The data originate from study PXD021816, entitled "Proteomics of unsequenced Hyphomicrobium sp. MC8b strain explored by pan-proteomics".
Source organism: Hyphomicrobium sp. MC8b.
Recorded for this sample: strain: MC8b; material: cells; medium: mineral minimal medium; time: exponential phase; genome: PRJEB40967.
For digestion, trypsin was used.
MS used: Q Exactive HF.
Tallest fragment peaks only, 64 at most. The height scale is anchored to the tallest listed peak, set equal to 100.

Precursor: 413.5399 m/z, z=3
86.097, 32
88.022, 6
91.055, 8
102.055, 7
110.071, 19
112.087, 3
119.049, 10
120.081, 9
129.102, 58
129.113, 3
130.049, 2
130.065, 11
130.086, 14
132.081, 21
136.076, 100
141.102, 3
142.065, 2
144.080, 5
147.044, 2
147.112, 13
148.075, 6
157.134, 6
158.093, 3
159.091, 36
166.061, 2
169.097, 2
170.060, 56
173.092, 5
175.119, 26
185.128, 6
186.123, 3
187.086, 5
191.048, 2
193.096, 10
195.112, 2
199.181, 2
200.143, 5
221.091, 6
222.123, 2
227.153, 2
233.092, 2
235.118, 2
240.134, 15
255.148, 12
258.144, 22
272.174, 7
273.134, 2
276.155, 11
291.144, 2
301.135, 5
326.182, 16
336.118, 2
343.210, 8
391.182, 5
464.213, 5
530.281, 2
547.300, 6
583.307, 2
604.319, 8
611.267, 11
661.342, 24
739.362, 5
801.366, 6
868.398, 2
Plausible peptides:
- WLAEKGYDEK, probability 0.99
Mods: none
Elemental formula: C57H83N13O18
Theoretical neutral mass: 1237.5979 Da
Precursor mass error: -0.0 ppm
Neutral mass: 1237.598 Da
Order taken from the database: W1-A3, G6-Y7
What each peak is:
y1	147.112
y2	276.155
y3	391.182
y5	611.267
y6	739.362
y7	868.398
y1-H2O	129.102
y1-NH3	130.086
y2-H2O	258.144
a2	272.174
a3	343.210
GYD internal	336.118
KGYD internal	464.213
imm(L/I)	86.097
imm(E)	102.055
imm(Y)	136.076
imm(W)	159.091